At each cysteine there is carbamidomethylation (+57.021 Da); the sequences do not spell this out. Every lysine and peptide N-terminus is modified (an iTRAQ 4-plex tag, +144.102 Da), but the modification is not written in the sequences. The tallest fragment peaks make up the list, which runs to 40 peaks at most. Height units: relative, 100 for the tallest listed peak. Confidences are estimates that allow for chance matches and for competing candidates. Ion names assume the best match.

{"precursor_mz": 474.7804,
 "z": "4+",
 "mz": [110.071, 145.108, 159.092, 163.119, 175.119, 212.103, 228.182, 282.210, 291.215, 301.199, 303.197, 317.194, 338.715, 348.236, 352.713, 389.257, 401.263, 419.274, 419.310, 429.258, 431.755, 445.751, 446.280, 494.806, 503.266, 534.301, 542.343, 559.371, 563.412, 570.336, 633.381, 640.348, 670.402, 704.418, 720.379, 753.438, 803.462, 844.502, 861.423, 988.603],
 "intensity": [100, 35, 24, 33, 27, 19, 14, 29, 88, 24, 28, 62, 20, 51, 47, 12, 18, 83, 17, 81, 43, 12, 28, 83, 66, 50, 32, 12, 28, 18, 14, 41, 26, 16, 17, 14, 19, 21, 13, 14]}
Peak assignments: {"y1 +K": 291.22, "y2 +K": 563.41, "y2++": 282.21, "y4++ +VD": 389.26, "y5++ +N": 446.28, "y6 +P": 988.60, "y6++": 494.81, "b2 +GV": 301.20, "b3 +Q": 429.26, "b4 +L": 542.34, "b5 +Q": 670.40, "b6-H2O": 753.44, "b7-H2O++": 445.75, "a3": 401.26, "PN internal": 212.10, "imm H": 110.07, "tag ion": 145.11}
Ranked matches:
#1 GVQLQTHPNVDKK (prob. 0.99)
Modified residues: only the fixed ones; Precursor mass error: -1.5 ppm; Share of listed intensity explained: 47%; Bond coverage: 9 of 12; Protein match: Coatomer subunit delta (Arcn1, Q5XJY5); Position in protein: 324-336; Order not shown by the fragments: G1-V2, T6-H7, V10-D11

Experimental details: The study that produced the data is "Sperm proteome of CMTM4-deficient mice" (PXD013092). Sample organism: Mus musculus. Sample details: material: sperm; itraq mix: Cmtm4 knockout and wild type. Protein cleavage by trypsin. Instrument used: Q Exactive.